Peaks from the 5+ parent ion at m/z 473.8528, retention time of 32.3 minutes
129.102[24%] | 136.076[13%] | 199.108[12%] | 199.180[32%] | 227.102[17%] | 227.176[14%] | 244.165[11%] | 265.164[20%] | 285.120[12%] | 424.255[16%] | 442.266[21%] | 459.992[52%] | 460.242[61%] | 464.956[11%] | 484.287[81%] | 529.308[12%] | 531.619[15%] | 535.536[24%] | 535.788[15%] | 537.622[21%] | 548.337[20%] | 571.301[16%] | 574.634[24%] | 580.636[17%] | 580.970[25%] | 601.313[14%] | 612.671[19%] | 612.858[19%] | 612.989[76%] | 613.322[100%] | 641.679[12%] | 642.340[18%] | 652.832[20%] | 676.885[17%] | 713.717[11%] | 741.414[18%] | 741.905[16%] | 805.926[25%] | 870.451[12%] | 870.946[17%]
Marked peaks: 265.164: y(4)++, 484.287: y(8)++, 548.337: y(9)++, 612.858: y(10)++, 676.885: y(11)++, 741.414: y(12)++, 805.926: y(13)++, 537.622: y(13)+++, 870.451: y(14)++, 580.636: y(14)+++, 612.989: y(15)+++, 227.176: b(2), 442.266: b(5), 424.255: b(5)-H2O, 199.180: a(2), 199.108: internal-PT, 227.102: internal-PE, 580.970: y(14)+++ M+1, 613.322: y(15)+++ M+1, 870.946: y(14)++ M+1
Best match: ILGSASPEEEQEKPILDRPTR
Conf.: 99%
Mods: none
Elemental formula: C101H169N29O36
Calculated monoisotopic mass: 2364.2285 Da
Matched intensity: 59%
From protein: SUZ RNA-binding domain-containing (SZRD1, Q7Z422)
Location: 102-122
Taxon: Homo sapiens
Precursor neutral mass: 2364.228 Da

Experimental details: Organism(s): Homo sapiens. Digestion of the proteins employed trypsin. The data were collected using HCD fragmentation.